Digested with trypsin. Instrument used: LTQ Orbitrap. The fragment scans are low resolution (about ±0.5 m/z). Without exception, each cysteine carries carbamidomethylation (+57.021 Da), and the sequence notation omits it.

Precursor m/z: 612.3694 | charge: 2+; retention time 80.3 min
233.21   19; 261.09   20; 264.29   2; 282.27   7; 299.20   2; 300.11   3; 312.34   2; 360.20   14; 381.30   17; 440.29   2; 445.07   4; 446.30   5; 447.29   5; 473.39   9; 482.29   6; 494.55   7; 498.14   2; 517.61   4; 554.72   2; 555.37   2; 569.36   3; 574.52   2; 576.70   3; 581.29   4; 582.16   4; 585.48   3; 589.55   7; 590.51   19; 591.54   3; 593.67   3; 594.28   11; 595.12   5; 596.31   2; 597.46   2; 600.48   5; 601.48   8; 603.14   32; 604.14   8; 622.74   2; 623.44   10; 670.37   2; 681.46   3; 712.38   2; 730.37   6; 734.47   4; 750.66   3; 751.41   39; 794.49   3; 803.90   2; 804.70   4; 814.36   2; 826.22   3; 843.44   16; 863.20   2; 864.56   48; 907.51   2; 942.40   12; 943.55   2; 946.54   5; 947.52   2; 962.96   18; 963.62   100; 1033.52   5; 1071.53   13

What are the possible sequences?
FIVLQELVEK(+6.02)
Match probability: 0.99

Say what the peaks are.
a2+ = 233.21, b2+ = 261.09, y2-H2O+ = 264.29, y2+ = 282.27, b3+ = 360.20, y3+ = 381.30, b4+ = 473.39, y4+ = 494.55, b5+ = 601.48, parent-H2O++ = 603.14, y5+ = 623.44, b6-H2O+ = 712.38, b6+ = 730.37, y6-NH3+ = 734.47, y6+ = 751.41, b7+ = 843.44, y7+ = 864.56, b8+ = 942.40, b8+ isotope = 943.55, y8-NH3+ = 946.54, y8-NH3+ isotope = 947.52, y8+ = 963.62, b9+ = 1071.53

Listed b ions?
b2, b3, b4, b5, b6, b7, b8 and b9.